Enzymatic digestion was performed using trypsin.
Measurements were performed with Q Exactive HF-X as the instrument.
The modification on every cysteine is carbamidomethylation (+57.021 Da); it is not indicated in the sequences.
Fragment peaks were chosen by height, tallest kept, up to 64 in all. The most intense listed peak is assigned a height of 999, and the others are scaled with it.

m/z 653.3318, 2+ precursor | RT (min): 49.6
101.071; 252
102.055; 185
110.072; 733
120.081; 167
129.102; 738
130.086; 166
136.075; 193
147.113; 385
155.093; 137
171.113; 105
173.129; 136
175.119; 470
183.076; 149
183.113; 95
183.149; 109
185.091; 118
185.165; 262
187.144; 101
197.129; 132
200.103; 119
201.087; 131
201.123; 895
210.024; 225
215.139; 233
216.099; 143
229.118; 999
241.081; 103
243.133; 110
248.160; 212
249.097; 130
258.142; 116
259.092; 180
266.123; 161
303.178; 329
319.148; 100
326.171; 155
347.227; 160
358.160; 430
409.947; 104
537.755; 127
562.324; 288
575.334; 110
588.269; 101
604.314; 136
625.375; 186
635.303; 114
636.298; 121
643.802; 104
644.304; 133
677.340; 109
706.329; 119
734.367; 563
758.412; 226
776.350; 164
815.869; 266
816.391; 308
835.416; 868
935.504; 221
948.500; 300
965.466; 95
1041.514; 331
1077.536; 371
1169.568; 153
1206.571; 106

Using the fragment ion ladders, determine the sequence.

Precursor m/z 653.3318, charge 2+, neutral mass 1304.649 Da.

y-ion ladder, read starting at the C-terminus, from H2O plus a proton (19.018):
y1 147.113: +128.095 = K
y2 248.160: +101.047 = T
y3 347.227: +99.067 = V
y5 562.324: +215.097 = maybe N + T, or Q + S; order not shown
y6 677.340: +115.016 = D
y7 734.367: +57.027 = G
y8 835.416: +101.049 = T
y9 948.500: +113.084 = L/I
y10 1077.536: +129.036 = E
y11 1206.571: +129.035 = E
Subtract the last y ion from the whole peptide (MH+): 99.09 = V

Reading the b ions from the N-terminus, with a proton (1.007) as the start:
b2 229.118: +228.111 = maybe D + L/I, or E + V, or M + P; order not shown
b3 358.160: +129.042 = E

Reading, N- to C-terminus: VEELTGD[gap 215.097]VTK (unresolved stretches are given as masses). Leu and Ile weigh the same, so both are written L.

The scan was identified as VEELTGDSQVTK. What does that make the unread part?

SQ weighs 215.091, for the gap of 215.097.
The whole peptide comes to 1304.646 Da, against 1304.649 measured.

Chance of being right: 99%
Peak assignments: 101.071 = immonium Q | 102.055 = immonium E | 129.102 = y1-H2O | 130.086 = y1-NH3 | 147.113 = y1 | 201.123 = a2 | 229.118 = b2 | 248.160 = y2 | 347.227 = y3 | 358.160 = b3 | 562.324 = y5 | 677.340 = y6 | 734.367 = y7 | 835.416 = y8 | 948.500 = y9 | 1077.536 = y10 | 1206.571 = y11